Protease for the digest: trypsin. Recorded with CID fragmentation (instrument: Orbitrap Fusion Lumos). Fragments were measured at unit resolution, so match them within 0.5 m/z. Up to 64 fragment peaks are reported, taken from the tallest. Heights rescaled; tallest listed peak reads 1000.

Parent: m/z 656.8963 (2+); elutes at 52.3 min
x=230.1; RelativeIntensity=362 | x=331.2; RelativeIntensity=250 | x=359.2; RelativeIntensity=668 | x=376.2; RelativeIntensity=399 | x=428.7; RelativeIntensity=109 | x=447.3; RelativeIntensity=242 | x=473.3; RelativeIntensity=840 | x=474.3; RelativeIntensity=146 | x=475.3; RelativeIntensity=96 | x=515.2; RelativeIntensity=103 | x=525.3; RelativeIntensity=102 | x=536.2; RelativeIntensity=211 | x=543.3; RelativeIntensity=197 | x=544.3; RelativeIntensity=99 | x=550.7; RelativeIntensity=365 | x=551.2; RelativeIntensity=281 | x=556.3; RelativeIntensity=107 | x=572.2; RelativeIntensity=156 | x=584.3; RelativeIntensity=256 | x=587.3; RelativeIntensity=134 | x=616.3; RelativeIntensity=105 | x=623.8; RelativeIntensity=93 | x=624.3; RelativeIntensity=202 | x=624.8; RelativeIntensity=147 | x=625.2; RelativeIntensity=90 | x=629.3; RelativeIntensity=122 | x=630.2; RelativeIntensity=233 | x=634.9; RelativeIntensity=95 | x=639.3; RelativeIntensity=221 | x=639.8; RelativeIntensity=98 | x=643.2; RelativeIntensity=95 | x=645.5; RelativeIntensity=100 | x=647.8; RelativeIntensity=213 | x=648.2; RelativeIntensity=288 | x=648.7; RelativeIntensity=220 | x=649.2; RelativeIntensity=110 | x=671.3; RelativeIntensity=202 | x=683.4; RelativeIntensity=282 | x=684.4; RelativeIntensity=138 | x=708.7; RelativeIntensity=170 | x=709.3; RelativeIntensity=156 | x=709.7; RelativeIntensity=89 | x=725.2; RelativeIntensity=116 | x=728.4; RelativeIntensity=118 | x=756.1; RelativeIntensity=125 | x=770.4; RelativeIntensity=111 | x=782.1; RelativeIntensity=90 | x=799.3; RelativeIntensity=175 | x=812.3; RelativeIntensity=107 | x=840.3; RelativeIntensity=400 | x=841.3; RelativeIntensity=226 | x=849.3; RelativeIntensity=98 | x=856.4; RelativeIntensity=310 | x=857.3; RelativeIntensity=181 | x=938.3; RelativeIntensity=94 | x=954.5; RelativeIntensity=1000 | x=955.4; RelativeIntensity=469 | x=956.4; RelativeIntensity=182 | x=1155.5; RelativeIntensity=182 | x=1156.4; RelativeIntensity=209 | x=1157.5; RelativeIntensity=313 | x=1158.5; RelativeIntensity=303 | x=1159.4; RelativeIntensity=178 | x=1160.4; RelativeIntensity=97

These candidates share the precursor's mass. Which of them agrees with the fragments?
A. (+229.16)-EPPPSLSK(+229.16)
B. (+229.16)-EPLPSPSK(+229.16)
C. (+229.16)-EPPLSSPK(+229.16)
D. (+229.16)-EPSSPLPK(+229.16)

Answer: D ((+229.16)-EPSSPLPK(+229.16)). Matching the b and y ions to the spectrum gives 4 for A, 5 for B, 7 for C and 10 for D.

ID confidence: confident, 99%
Matched peaks:
954.5 y7+
473.3 y2+
359.2 b1+
955.4 y7+ isotope
840.3 b6+
376.2 y1+
683.4 y4+
331.2 a1+
630.2 b4+
841.3 b6+ isotope
647.8 precursor-H2O++
543.3 b3+
709.3 b5-H2O+
474.3 y2+ isotope
684.4 y4+ isotope
770.4 y5+
812.3 a6+
515.2 a3+
525.3 b3-H2O+